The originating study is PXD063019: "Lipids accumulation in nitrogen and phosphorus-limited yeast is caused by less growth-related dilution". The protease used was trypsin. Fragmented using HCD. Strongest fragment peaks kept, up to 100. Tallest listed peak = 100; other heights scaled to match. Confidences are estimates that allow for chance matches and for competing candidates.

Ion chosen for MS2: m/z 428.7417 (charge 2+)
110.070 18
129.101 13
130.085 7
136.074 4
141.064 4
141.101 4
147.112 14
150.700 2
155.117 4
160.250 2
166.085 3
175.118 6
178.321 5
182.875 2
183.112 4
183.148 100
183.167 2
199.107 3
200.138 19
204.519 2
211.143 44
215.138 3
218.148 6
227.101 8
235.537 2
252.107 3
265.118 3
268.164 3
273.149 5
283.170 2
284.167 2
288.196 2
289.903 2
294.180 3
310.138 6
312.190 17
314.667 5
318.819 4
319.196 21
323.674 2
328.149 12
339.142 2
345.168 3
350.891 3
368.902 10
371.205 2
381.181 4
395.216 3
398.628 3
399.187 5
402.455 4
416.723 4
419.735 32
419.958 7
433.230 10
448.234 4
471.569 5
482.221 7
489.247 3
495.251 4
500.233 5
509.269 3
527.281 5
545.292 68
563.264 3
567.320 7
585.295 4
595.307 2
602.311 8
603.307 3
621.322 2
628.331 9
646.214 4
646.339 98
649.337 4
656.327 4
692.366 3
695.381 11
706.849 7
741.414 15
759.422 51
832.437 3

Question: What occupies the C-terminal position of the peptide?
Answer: Lysine, i.e. K.

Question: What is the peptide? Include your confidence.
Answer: PLTPETAK 0.99

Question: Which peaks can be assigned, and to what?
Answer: 129.101 -> y1-H2O | 130.085 -> y1-NH3 | 147.112 -> y1 | 183.148 -> a2 | 199.107 -> internal TP | 200.138 -> y2-H2O | 211.143 -> b2 | 215.138 -> internal LT | 218.148 -> y2 | 227.101 -> internal PE | 273.149 -> y5^2+ | 294.180 -> b3-H2O | 310.138 -> internal TPE-H2O | 312.190 -> b3 | 314.667 -> y6-H2O^2+ | 319.196 -> y3 | 323.674 -> y6^2+ | 328.149 -> internal TPE | 371.205 -> y7-H2O^2+ | 399.187 -> internal PETA | 419.735 -> precursor-H2O^2+ | 448.234 -> y4 | 527.281 -> y5-H2O | 545.292 -> y5 | 621.322 -> b6-H2O | 628.331 -> y6-H2O | 646.339 -> y6 | 692.366 -> b7-H2O | 741.414 -> y7-H2O | 759.422 -> y7

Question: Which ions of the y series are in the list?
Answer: y1, y2, y3, y4, y5, y6 and y7.

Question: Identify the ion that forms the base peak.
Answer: m/z 183.148 is a2: the first 2 residues (PL), charge 1+, minus CO.

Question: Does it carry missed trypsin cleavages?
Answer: Missed cleavages: none.

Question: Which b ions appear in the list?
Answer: b2 and b3.